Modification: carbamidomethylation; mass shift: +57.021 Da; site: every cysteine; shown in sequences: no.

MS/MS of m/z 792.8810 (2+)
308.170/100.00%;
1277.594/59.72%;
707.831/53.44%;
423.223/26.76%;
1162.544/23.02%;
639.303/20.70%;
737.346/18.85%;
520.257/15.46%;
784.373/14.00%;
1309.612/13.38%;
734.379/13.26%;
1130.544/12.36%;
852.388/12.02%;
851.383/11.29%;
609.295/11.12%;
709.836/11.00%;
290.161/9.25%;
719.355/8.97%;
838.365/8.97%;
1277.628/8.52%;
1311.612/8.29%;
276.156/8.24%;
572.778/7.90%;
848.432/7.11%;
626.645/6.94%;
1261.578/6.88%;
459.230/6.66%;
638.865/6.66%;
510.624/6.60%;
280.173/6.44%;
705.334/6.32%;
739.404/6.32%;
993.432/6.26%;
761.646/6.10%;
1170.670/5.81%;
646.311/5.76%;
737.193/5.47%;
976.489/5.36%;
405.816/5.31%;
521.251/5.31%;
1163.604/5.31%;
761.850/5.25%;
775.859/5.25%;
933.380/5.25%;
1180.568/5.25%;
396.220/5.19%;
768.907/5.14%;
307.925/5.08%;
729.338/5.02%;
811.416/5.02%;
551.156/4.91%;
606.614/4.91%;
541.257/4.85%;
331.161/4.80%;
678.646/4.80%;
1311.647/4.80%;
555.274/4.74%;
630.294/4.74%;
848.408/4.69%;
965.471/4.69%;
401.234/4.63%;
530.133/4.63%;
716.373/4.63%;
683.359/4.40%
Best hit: LGHPDTLNQGEFKE [high]
Modifications: none
Molecular formula: C69H105N19O24
Monoisotopic mass: 1583.7580 Da
Precursor mass error: -6.6 ppm
Intensity explained: 67%
From protein: Protein S100-A9 (S100A9, P06702)
Protein positions: 26-39
Organism: Homo sapiens
Observed mass: 1583.747 Da
Termini: one end was not made by the enzyme
Fragment matches: 308.17 is b3; 1277.59 is y11; 707.83 is y12++; 423.22 is y3; 1162.54 is b11; 639.30 is y11++; 737.35 is y6; 520.26 is b5; 784.37 is parent-NH3++; 1309.61 is b12; 734.38 is b7; 852.39 is y7 M+1; 851.38 is y7; 609.30 is y5; 290.16 is b3-H2O; 719.36 is b13++; 276.16 is y2; 572.78 is b11-H2O++; 848.43 is b8; 280.17 is a3; 646.31 is b12-H2O++; 976.49 is b9; 1180.57 is y10; 541.26 is PDTLN internal; 630.29 is y11-H2O++; 716.37 is b7-H2O

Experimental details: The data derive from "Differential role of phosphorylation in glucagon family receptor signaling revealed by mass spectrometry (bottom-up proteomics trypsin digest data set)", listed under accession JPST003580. The sample material stems from Homo sapiens. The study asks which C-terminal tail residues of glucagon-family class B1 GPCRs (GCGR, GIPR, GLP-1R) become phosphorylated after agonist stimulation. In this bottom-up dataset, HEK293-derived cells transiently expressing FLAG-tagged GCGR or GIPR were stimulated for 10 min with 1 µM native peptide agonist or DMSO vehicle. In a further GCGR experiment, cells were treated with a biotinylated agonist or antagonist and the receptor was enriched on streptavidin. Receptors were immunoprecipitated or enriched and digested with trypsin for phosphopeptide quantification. Experimental condition: strain: FreeStyle 293-F; material: cells; treatment: vehicle (DMSO); time: 10 min. Proteolytic enzyme: trypsin.